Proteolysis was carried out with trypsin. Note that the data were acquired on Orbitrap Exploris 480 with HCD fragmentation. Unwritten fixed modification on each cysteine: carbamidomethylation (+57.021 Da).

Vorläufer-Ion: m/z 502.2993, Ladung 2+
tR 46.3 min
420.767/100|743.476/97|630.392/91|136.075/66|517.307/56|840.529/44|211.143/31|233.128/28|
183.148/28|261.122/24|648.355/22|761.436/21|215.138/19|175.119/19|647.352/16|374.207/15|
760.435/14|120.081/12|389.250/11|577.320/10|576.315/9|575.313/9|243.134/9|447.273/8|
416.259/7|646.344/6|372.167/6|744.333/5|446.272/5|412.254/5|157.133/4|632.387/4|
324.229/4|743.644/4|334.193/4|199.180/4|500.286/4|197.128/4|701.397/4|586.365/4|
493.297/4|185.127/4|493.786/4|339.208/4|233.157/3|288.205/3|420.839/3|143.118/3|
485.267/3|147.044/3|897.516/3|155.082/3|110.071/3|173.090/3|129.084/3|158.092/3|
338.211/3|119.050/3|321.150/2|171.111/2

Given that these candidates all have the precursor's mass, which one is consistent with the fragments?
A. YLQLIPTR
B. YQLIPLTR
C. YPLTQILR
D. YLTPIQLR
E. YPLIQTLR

E, which is YPLIQTLR. b and y ions matched: 3 for A, 4 for B, 8 for C, 5 for D and 10 for E.

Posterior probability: 0.99
Assigned peaks: {"y1": 175.119, "y2": 288.205, "y3": 389.250, "y4": 517.307, "y5": 630.392, "y6": 743.476, "y7": 840.529, "y7(2+)": 420.767, "b2": 261.122, "b3": 374.207, "y1-NH3": 158.092, "y4-NH3": 500.286, "y7-NH3(2+)": 412.254, "a2": 233.128, "parent-H2O(2+)": 493.297, "parent-NH3(2+)": 493.786, "PL-CO internal": 183.148, "TL-H2O internal": 197.128, "PL internal": 211.143, "TL internal": 215.138, "PLI internal": 324.229, "immonium Y": 136.075}